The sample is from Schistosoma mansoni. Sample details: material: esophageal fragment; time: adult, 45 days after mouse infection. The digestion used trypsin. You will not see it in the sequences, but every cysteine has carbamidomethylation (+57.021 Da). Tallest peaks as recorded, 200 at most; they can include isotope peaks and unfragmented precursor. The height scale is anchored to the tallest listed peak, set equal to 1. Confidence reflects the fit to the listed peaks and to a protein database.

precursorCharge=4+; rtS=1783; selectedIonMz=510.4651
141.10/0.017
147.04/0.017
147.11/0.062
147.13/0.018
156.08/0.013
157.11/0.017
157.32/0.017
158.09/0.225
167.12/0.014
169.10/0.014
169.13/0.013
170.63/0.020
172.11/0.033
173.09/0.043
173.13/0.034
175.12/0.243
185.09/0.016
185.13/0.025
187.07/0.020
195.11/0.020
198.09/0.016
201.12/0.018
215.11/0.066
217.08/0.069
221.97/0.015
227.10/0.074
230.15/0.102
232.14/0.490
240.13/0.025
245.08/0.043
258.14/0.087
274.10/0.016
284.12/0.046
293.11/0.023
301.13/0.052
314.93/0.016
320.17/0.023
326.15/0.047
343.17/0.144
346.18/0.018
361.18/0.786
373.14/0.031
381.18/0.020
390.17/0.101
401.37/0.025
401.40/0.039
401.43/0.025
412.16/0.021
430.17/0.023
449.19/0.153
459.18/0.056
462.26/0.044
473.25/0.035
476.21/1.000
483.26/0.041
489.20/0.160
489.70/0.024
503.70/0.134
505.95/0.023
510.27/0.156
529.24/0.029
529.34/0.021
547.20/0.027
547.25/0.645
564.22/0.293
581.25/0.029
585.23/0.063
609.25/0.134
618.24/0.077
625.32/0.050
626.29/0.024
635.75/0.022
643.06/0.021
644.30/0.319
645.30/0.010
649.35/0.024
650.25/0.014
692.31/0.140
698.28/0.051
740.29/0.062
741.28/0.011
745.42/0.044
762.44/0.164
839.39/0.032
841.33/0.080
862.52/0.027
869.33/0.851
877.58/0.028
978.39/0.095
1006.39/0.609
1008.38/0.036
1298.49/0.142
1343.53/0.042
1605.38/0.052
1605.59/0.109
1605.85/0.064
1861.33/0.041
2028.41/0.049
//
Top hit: YRCEMEHYEPPADEGR, 99%
Elemental formula: C85H123N25O30S2; Calculated mass: 2037.8309 Da; Precursor error: +0.2 ppm; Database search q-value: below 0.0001; Source protein: High mobility group B1 (HMGB1, Q6RYS1); Organism: Schistosoma mansoni; Stretches of unproven order: Y1-R2, C3-E4
Interpreted peaks:
  141.10 internal PA-28
  157.11 y1-18
  158.09 y1-17
  167.12 internal PP-28
  169.10 internal PA
  175.12 y1
  187.07 internal AD
  195.11 internal PP
  215.11 y2-17
  217.08 internal DE-28
  227.10 internal EP
  232.14 y2
  245.08 internal DE
  284.12 internal PAD
  293.11 internal YE
  301.13 internal HY
  320.17 b2
  343.17 y3-18
  361.18 y3
  381.18 internal PPAD
  390.17 internal YEP
  412.16 internal EHY-18
  430.17 internal EHY
  459.18 y4-17
  476.21 y4
  503.70 b7^2+
  529.24 y5-18
  547.25 y5
  581.25 a4
  585.23 b8^2+
  609.25 b4
  626.29 y6-18
  644.30 y6
  645.30 y6 iso1
  698.28 b10^2+
  740.29 b5
  741.28 b5 iso1
  841.33 a6
  869.33 b6
  978.39 a7
  1006.39 b7
  1298.49 b9